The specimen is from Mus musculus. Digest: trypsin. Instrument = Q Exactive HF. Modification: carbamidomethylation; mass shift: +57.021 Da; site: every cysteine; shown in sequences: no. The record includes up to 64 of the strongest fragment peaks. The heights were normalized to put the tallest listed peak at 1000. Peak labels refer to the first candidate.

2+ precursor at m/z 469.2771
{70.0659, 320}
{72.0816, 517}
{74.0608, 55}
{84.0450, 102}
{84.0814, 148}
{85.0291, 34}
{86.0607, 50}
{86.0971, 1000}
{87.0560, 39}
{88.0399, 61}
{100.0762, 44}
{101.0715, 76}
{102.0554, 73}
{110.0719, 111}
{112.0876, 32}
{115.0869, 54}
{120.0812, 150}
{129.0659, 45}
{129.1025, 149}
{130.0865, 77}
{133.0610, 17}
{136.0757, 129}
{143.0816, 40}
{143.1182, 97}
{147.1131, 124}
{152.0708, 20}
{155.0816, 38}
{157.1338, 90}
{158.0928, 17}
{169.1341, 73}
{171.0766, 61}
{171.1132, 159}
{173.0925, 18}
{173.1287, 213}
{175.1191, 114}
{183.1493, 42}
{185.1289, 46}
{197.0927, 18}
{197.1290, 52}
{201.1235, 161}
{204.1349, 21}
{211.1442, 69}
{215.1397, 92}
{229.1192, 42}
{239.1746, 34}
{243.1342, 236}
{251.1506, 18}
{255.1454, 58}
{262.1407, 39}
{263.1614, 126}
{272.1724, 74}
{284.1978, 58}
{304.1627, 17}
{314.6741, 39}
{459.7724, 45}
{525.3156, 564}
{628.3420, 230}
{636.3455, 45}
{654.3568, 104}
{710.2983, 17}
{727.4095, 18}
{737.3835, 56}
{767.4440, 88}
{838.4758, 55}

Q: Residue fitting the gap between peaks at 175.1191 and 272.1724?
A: The residue matching the gap of 97.0533 is proline (P), residue mass 97.0528.

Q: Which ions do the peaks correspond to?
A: 70.0659 [P immonium], 72.0816 [V immonium], 84.0450 [E-H2O immonium], 86.0971 [L/I immonium], 102.0554 [E immonium], 112.0876 [R-NH3 immonium], 143.1182 [a2], 155.0816 [internal-PG], 157.1338 [internal-AI-CO], 158.0928 [y1-NH3], 169.1341 [internal-VP-CO], 171.1132 [b2], 175.1191 [y1], 185.1289 [internal-AI], 197.1290 [internal-VP], 215.1397 [internal-IE-CO], 243.1342 [internal-IE], 255.1454 [y2-NH3], 263.1614 [y5^2], 272.1724 [y2], 284.1978 [b3], 525.3156 [y5], 636.3455 [y6-H2O], 654.3568 [y6], 767.4440 [y7], 838.4758 [y8]

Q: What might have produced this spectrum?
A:
* VAIEPGVPR: firm, 99%

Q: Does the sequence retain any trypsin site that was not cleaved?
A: No site was missed.

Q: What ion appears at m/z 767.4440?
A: At m/z 767.4440: y7, corresponding to the last 7 residues (IEPGVPR), charge 1+.

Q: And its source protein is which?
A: Sorbitol dehydrogenase (Sord, Q64442), residues 92 to 100.

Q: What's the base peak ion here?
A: mz=86.0971; ion=L/I immonium; description=the immonium ion of leucine or isoleucine